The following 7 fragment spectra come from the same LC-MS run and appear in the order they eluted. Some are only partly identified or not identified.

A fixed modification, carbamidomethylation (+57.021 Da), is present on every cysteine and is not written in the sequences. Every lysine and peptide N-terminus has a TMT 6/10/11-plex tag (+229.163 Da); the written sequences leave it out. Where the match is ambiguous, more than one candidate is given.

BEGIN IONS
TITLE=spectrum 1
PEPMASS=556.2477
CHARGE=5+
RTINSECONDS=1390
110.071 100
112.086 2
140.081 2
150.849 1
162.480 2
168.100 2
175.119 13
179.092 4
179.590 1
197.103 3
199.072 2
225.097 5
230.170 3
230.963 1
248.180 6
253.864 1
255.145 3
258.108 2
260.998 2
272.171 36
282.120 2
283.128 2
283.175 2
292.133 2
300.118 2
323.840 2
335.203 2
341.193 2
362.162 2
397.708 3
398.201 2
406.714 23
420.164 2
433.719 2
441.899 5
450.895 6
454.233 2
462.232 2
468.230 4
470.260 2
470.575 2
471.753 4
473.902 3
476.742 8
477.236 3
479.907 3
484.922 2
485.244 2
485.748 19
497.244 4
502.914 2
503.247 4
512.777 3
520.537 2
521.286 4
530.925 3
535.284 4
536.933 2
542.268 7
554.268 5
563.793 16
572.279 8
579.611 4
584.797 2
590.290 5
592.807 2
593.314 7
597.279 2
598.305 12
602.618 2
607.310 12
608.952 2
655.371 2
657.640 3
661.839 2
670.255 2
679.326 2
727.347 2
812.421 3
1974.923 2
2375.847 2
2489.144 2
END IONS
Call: RSHSDASVGSHSSTESEHGSSS[+79.9663]PR, very low; RSHSDASVGSHS[+79.9663]STESEHGSSSPR, very low; RSHSDASVGSHSSTES[+79.9663]EHGSSSPR, very low; RSHSDASVGSHSS[+79.9663]TESEHGSSSPR, very low
Assignments, taking the likeliest candidate: 110.071 is immonium H, 112.086 is immonium R-NH3, 175.119 is y1, 197.103 is internal-SH-CO, 225.097 is internal-SH, 230.170 is tag ion, 255.145 is y2-NH3, 272.171 is y2, 282.120 is internal-GSH, 341.193 is y3-H3PO4, 397.708 is b5-H2O²⁺, 398.201 is b5-NH3²⁺, 406.714 is b5²⁺, 433.719 is b6-NH3²⁺, 450.895 is b11³⁺, 476.742 is b7-H2O²⁺, 477.236 is b7-NH3²⁺, 479.907 is b12³⁺, 485.748 is b7²⁺, 535.284 is b8²⁺, 563.793 is b9²⁺, 572.279 is y6-H3PO4, 598.305 is b10-H2O²⁺, 607.310 is b10²⁺, 657.640 is b17³⁺, 670.255 is y6, 812.421 is b5

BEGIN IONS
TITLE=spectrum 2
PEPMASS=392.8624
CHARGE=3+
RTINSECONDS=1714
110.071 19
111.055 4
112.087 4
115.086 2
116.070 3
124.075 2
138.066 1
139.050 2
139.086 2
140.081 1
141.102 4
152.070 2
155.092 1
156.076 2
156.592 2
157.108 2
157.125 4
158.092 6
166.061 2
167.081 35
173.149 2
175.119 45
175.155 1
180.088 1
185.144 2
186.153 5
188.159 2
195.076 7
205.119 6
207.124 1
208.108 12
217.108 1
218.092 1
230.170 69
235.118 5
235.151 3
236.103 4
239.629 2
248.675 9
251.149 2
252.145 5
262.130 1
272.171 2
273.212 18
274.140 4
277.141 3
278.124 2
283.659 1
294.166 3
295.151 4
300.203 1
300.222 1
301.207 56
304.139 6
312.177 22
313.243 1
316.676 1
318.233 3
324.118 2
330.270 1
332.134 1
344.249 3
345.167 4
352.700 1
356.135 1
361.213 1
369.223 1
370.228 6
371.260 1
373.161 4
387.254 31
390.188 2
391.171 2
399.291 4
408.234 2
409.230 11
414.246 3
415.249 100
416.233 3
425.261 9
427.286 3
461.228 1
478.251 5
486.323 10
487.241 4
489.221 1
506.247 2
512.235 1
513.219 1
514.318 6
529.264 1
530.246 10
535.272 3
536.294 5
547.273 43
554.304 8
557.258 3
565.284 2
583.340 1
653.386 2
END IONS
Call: ANVSS[+79.9663]PHR, high
Assignments: 110.071 is immonium H, 112.087 is immonium R-NH3, 156.592 is y2²⁺, 157.108 is y1-H2O, 158.092 is y1-NH3, 175.119 is y1, 205.119 is y3²⁺, 207.124 is internal-PH-CO, 230.170 is tag ion, 235.118 is internal-PH, 239.629 is y4-H3PO4²⁺, 273.212 is a1, 294.166 is y2-H2O, 295.151 is y2-NH3, 301.207 is b1, 312.177 is y2, 332.134 is y5²⁺, 387.254 is a2, 409.230 is y3, 415.249 is b2, 478.251 is y4-H3PO4, 486.323 is a3, 514.318 is b3, 565.284 is y5-H3PO4, 583.340 is b4-H2O

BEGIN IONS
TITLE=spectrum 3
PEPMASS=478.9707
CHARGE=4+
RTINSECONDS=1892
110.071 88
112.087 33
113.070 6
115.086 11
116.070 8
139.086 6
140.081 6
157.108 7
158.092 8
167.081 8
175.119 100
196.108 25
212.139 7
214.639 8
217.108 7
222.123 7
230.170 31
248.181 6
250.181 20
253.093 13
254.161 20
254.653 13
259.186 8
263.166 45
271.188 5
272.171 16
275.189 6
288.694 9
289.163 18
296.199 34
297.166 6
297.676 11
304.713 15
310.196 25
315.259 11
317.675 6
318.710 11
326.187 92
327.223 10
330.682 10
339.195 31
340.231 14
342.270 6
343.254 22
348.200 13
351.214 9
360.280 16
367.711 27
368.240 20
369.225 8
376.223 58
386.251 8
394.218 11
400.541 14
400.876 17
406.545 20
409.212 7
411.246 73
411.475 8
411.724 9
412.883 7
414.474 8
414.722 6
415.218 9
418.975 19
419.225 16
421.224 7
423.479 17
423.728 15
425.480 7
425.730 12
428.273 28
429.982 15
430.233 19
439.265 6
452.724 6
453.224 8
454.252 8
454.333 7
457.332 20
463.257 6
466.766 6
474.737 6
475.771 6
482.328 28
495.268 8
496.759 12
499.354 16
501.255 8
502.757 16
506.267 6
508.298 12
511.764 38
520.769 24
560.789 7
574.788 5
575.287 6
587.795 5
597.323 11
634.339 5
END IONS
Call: IRHDSS[+79.9663]DTS[+79.9663]PPRR, low; IRHDS[+79.9663]SDTS[+79.9663]PPRR, very low
Assignments, taking the likeliest candidate: 110.071 is immonium H, 112.087 is immonium R-NH3, 157.108 is y1-H2O, 158.092 is y1-NH3, 175.119 is y1, 214.639 is y3²⁺, 230.170 is tag ion, 250.181 is b2²⁺, 253.093 is internal-HD, 254.161 is internal-PR, 254.653 is y4-NH3²⁺, 263.166 is y4²⁺, 297.676 is y5-H3PO4²⁺, 310.196 is b3-NH3²⁺, 315.259 is a1, 318.710 is b3²⁺, 343.254 is b1, 348.200 is y6-H3PO4²⁺, 351.214 is internal-PPR, 367.711 is b4-NH3²⁺, 376.223 is b4²⁺, 411.246 is y3-NH3, 428.273 is y3, 454.252 is b6-H3PO4²⁺, 482.328 is b2-NH3, 499.354 is b2, 508.298 is y4-NH3, 511.764 is b7-H3PO4²⁺

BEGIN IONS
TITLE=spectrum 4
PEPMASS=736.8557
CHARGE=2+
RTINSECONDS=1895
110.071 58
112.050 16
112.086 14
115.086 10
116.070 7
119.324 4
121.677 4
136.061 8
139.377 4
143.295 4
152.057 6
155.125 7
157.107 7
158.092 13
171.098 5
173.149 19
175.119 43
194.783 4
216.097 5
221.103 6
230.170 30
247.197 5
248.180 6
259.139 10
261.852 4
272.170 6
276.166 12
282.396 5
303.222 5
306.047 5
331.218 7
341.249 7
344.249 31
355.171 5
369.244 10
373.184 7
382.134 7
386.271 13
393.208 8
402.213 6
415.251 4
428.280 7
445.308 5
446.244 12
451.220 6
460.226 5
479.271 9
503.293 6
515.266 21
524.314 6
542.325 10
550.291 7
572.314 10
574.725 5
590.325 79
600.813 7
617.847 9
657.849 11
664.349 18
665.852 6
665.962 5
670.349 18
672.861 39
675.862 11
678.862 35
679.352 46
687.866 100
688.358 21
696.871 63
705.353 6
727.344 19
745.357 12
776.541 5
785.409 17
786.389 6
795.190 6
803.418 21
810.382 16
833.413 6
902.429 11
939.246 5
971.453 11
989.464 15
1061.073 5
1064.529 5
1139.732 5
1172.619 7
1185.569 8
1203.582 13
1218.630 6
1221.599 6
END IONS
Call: RSS[+79.9663]QDSLNTR, high; RS[+79.9663]SQDSLNTR, very low; RSSQDS[+79.9663]LNTR, very low
Assignments, taking the likeliest candidate: 112.086 is immonium R-NH3, 157.107 is y1-H2O, 158.092 is y1-NH3, 175.119 is y1, 230.170 is tag ion, 259.139 is y2-NH3, 276.166 is y2, 373.184 is y3-NH3, 386.271 is b1, 393.208 is b5-H3PO4²⁺, 445.308 is a2, 503.293 is y4, 542.325 is b3-H3PO4, 550.291 is b8-H3PO4²⁺, 572.314 is y5-H2O, 590.325 is y5, 600.813 is b9-H3PO4²⁺, 687.866 is precursor-H3PO4²⁺, 705.353 is y6, 785.409 is b5-H3PO4, 833.413 is y7, 902.429 is y8-H3PO4, 989.464 is y9-H3PO4

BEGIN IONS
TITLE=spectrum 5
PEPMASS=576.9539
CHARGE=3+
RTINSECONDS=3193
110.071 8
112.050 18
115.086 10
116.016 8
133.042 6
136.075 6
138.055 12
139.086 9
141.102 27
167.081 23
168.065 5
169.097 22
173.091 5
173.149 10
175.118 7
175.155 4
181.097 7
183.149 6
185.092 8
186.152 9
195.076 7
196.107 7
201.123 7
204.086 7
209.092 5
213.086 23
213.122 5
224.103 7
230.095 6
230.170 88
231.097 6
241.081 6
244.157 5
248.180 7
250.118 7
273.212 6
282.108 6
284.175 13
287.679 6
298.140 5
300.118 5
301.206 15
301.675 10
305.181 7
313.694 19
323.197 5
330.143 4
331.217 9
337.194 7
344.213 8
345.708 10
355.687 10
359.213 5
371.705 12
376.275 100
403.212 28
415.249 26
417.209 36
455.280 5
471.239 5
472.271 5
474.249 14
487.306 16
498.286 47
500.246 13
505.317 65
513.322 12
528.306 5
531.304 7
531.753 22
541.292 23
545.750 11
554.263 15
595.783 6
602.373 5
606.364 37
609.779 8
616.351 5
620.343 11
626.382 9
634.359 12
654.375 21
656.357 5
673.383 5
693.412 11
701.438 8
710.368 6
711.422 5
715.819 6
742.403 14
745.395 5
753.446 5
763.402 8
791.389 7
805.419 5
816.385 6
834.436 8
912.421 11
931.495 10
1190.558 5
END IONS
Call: ANT[+79.9663]PDSDITEK, very high
Assignments: 230.170 is tag ion, 244.157 is y2-H2O²⁺, 273.212 is a1, 282.108 is internal-PDS-H2O, 300.118 is internal-PDS, 301.206 is b1, 376.275 is y1, 415.249 is b2, 487.306 is y2-H2O, 498.286 is b3-H3PO4, 505.317 is y2, 606.364 is y3, 701.438 is y4-H2O, 710.368 is b5-H3PO4, 912.421 is b7-H3PO4

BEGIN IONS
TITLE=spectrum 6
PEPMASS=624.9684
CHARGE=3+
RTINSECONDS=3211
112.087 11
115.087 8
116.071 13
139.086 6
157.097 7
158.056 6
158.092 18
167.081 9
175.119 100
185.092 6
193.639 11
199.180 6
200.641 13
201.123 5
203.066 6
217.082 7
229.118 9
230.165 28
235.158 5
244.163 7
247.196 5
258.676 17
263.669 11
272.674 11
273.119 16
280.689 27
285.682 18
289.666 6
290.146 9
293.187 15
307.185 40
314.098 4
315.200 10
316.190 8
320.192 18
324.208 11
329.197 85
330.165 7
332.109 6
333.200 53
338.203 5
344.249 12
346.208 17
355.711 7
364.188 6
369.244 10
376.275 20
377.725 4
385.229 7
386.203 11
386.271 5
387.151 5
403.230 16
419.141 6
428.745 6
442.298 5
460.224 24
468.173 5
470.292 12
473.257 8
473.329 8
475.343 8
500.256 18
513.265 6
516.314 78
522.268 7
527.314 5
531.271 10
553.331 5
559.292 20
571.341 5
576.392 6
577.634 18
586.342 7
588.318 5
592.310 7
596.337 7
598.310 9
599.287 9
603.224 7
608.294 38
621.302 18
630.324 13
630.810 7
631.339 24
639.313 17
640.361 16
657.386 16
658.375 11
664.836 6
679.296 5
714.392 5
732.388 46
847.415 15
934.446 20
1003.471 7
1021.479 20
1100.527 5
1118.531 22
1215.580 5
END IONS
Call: RTTS[+79.9663]PSSDTDLLDR, low; RTT[+79.9663]SPSSDTDLLDR, low
Assignments, taking the likeliest candidate: 112.087 is immonium R-NH3, 157.097 is internal-PS-CO, 158.092 is y1-NH3, 167.081 is internal-PS-H2O, 175.119 is y1, 185.092 is internal-PS, 193.639 is b1²⁺, 201.123 is internal-DL-CO, 203.066 is internal-SD, 217.082 is internal-DT, 229.118 is internal-DL, 235.158 is b2-H2O²⁺, 244.163 is b2²⁺, 273.119 is y2-NH3, 285.682 is b3-H2O²⁺, 290.146 is y2, 314.098 is internal-DTD-H2O, 329.197 is b4-H3PO4²⁺, 330.165 is internal-TDL, 332.109 is internal-DTD, 377.725 is b5-H3PO4²⁺, 386.203 is y3-NH3, 386.271 is b1, 387.151 is internal-PSSD, 403.230 is y3, 419.141 is internal-SDTD, 470.292 is b2-NH3, 516.314 is y4, 522.268 is b8-H3PO4²⁺, 571.341 is b3-NH3, 592.310 is precursor-H3PO4³⁺, 603.224 is internal-PSSDTD, 631.339 is y5, 657.386 is b4-H3PO4, 679.296 is b10²⁺, 732.388 is y6, 847.415 is y7, 934.446 is y8, 1003.471 is y9-H2O, 1021.479 is y9, 1100.527 is y10-H2O, 1118.531 is y10

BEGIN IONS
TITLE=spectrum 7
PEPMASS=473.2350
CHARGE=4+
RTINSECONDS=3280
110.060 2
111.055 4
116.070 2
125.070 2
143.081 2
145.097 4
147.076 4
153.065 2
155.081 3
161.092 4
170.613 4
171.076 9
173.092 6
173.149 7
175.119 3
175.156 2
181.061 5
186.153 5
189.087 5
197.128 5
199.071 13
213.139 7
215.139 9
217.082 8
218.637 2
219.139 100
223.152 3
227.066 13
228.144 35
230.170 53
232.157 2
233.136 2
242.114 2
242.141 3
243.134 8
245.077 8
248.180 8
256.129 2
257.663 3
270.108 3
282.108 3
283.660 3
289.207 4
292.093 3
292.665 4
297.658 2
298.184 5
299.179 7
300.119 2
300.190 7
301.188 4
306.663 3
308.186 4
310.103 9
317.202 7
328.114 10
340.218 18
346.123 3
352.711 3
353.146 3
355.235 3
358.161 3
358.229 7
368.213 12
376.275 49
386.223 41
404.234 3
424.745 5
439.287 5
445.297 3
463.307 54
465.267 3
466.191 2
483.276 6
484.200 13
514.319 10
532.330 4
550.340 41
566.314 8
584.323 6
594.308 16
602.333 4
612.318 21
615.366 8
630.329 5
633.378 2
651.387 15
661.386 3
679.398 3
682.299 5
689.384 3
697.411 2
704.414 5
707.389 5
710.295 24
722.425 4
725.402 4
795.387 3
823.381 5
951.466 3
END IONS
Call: SS[+79.9663]PELEDTATSSK, very high
Assignments: 223.152 is y2-H2O²⁺, 230.170 is tag ion, 232.157 is y2²⁺, 289.207 is a1, 317.202 is b1, 328.114 is internal-EDT-H2O, 346.123 is internal-EDT, 352.711 is y5-H2O²⁺, 358.161 is internal-LED, 376.275 is y1, 386.223 is b2-H3PO4, 445.297 is y2-H2O, 463.307 is y2, 466.191 is b2-H2O, 483.276 is b3-H3PO4, 484.200 is b2, 532.330 is y3-H2O, 550.340 is y3, 612.318 is b4-H3PO4, 633.378 is y4-H2O, 651.387 is y4, 682.299 is a4, 704.414 is y5-H2O, 710.295 is b4, 722.425 is y5, 725.402 is b5-H3PO4, 795.387 is a5, 823.381 is b5

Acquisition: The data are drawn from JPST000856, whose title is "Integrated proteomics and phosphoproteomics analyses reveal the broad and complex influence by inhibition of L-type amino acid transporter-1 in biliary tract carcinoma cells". The sample was obtained from Homo sapiens. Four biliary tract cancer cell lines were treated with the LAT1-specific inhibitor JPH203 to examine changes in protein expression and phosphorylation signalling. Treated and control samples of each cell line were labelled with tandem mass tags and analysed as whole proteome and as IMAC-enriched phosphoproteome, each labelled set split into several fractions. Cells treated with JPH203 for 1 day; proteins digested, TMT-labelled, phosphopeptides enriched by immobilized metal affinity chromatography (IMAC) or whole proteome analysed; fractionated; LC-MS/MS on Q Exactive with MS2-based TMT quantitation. Sample conditions: strain: HuCCT1; material: biliary tract cancer cells; extract: IMAC phosphopeptide enrichment. Cleaved with trypsin. Instrument for these spectra: Q Exactive.